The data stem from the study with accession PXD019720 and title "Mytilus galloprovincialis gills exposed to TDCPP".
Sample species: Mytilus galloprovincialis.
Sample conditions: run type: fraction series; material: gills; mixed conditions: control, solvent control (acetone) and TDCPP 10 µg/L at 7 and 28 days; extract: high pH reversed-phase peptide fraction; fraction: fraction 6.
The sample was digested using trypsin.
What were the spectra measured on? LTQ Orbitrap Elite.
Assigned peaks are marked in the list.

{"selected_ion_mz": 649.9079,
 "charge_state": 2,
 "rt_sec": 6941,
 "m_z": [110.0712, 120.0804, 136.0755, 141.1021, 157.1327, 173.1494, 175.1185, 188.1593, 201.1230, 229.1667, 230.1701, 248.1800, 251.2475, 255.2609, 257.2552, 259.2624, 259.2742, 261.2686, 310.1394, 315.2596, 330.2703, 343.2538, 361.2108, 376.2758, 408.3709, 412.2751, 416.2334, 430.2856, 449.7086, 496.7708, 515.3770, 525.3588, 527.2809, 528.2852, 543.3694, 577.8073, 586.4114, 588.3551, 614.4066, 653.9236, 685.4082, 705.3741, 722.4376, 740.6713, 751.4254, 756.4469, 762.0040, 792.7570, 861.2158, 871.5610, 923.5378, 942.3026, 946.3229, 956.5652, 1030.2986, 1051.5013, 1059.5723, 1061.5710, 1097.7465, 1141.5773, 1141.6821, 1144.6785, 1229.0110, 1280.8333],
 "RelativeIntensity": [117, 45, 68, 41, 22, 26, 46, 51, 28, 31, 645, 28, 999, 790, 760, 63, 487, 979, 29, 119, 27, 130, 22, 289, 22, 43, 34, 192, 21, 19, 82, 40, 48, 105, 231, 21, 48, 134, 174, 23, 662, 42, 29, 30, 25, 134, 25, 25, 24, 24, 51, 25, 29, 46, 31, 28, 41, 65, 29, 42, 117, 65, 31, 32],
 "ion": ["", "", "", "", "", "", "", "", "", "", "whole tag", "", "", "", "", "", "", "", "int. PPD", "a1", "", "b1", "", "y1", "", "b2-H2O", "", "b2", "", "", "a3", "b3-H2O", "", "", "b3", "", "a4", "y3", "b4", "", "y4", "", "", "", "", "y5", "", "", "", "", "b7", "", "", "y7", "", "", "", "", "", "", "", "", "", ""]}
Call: [+229.1629]-LSLAPPDK[+229.1629]
Match probability: 99%
Runners-up: n/a
PTMs: a TMT 6/10/11-plex tag on the N-terminus and a TMT 6/10/11-plex tag on K8
Chemical formula: C54[13C]8H105N11[15N]2O16
Precursor mass error: +0.1 ppm
Bonds covered: 6 of 7
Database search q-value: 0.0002
Protein: Myosin VI (MGAL_10B023042, A0A8B6H0Z6)
Location: 264-271
Protein's organism: Mytilus galloprovincialis
Order taken from the database: P6-D7